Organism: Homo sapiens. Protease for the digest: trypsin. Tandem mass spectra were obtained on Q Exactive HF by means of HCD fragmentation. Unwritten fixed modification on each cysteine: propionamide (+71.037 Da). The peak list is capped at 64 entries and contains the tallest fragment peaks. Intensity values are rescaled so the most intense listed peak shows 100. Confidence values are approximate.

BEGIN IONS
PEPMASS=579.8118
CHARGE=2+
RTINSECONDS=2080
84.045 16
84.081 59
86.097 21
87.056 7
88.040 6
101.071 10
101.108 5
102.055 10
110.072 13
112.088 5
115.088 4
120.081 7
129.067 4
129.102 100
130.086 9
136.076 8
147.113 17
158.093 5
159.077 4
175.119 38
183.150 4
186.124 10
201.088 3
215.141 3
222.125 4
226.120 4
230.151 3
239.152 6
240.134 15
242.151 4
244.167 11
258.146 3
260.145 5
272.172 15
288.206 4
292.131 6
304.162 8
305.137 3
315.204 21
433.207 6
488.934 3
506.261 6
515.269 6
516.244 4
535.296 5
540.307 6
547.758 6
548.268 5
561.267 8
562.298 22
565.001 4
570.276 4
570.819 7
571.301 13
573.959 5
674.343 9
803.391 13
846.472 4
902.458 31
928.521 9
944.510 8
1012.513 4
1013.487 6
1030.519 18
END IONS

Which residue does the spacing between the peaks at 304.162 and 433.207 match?
The gap comes to 129.045. The residue that fits is glutamate (E), residue mass 129.043.

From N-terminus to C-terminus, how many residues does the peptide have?
Its length is 9 residues.

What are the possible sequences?
KQVELQEER
Assignment confidence: almost certain, 99%

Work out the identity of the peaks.
- 175.12: y1
- 304.16: y2
- 433.21: y3
- 561.27: y4
- 674.34: y5
- 803.39: y6
- 902.46: y7
- 1030.52: y8
- 158.09: y1-NH3
- 1012.51: y8-H2O
- 1013.49: y8-NH3
- 239.15: b2-H2O
- 240.13: b2-NH3
- 101.11: a1
- 571.30: precursor-NH3++
- 84.05: imm E-H2O
- 84.08: imm K-NH3
- 86.10: imm L/I
- 101.07: imm Q
- 102.06: imm E
- 112.09: imm R-NH3